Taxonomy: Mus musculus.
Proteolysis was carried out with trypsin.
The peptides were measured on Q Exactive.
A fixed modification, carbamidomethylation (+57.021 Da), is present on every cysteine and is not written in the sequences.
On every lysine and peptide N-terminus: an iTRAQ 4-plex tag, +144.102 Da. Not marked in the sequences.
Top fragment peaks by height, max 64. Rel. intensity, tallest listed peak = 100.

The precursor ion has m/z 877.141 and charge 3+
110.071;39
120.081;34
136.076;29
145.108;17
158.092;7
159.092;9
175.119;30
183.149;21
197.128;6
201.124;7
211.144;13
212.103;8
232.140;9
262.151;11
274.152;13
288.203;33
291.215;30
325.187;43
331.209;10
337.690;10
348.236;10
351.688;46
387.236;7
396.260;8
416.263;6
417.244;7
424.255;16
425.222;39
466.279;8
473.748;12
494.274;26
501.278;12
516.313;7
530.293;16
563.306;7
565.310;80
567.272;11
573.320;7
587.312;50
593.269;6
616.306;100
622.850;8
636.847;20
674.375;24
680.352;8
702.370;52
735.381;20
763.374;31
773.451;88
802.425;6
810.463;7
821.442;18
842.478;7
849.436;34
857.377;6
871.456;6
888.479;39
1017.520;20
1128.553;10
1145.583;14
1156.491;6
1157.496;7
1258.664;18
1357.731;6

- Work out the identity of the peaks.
  175.119 -> y1+, 288.203 -> y2+, 417.244 -> y3+, 516.313 -> y4+, 773.451 -> y7+, 888.479 -> y8+, 1017.520 -> y9+, 1145.583 -> y10+, 1258.664 -> y11+, 1357.731 -> y12+, 232.140 -> b1+, 331.209 -> b2+, 494.274 -> b3+, 565.310 -> b4+, 702.370 -> b5+, 351.688 -> b5++, 849.436 -> b6+, 425.222 -> b6++, 473.748 -> b7++, 530.293 -> b8++, 587.312 -> b9++, 636.847 -> b10++, 158.092 -> y1-NH3+, 1128.553 -> y10-NH3+, 466.279 -> a3+, 674.375 -> a5+, 821.442 -> a6+, 183.149 -> int(PI-CO), 201.124 -> int(SL), 211.144 -> int(PI), 325.187 -> int(PIN), 424.255 -> int(PINV), 110.071 -> imm H, 120.081 -> imm F, 136.076 -> imm Y, 145.108 -> cleaved tag

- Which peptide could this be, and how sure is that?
  SVYAHFPINVVIQEN[Deamidated]GSLVEIR 99%

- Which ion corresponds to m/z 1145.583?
  m/z: 1145.583 | Ion: y10+ | Description: the last 10 residues (QENGSLVEIR), charge 1+